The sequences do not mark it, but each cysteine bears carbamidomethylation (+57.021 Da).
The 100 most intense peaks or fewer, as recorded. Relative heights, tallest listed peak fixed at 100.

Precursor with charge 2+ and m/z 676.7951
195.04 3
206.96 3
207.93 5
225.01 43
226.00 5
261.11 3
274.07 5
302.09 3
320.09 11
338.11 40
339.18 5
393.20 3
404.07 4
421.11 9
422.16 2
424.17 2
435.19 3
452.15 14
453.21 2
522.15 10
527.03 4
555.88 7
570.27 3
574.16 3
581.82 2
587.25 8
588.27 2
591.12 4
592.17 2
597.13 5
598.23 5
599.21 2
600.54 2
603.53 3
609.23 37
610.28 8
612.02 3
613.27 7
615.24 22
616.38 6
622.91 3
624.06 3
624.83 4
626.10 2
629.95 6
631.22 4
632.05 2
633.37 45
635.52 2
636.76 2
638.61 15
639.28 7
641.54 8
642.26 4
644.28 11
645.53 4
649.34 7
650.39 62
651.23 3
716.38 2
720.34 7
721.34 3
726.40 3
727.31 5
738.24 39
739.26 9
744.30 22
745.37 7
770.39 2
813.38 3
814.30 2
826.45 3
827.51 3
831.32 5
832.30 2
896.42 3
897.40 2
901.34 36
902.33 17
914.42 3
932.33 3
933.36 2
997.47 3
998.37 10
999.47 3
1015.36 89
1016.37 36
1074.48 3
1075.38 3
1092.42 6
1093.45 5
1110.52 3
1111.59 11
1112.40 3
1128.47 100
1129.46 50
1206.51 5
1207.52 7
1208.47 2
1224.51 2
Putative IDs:
1. SHLNYESTCNK, 90%
Explained intensity: 74%
Backbone bonds with an ion: 10 of 10
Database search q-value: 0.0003
From protein: Acyl carrier protein phosphodiesterase (acpD, Q600K2)
Residues whose order the peaks leave open: none
Marked peaks:
206.96 → b2-H2O
225.01 → b2
261.11 → y2
320.09 → b3-H2O
338.11 → b3
404.07 → y3-NH3
421.11 → y3
422.16 → y3 isotope
424.17 → a4
435.19 → b4-NH3
452.15 → b4
453.21 → b4 isotope
522.15 → y4
587.25 → a5
591.12 → y5-H2O
597.13 → b5-H2O
598.23 → b5-NH3
599.21 → b5-NH3 isotope
609.23 → y5
610.28 → y5 isotope
615.24 → b5
616.38 → b5 isotope
633.37 → y10++
720.34 → y6-H2O
721.34 → y6-H2O isotope
727.31 → b6-NH3
738.24 → y6
739.26 → y6 isotope
744.30 → b6
745.37 → b6 isotope
813.38 → b7-H2O
831.32 → b7
832.30 → b7 isotope
901.34 → y7
902.33 → y7 isotope
914.42 → b8-H2O
932.33 → b8
933.36 → b8 isotope
998.37 → y8-NH3
999.47 → y8-NH3 isotope
1015.36 → y8
1016.37 → y8 isotope
1075.38 → b9-NH3
1092.42 → b9
1093.45 → b9 isotope
1110.52 → y9-H2O
1128.47 → y9
1129.46 → y9 isotope
1206.51 → b10

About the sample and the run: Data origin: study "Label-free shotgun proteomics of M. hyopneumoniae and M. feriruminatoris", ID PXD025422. The study's record names Mesomycoplasma hyopneumoniae 232 and Mycoplasma feriruminatoris. The sample: strain: 232; material: cells; medium: Hayflick medium without glucose with 0.5% sodium pyruvate; time: 48 h growth. enzyme=trypsin. Recorded with CID fragmentation (instrument: LTQ Orbitrap Velos). MS2 resolution: low (0.5 m/z tolerance).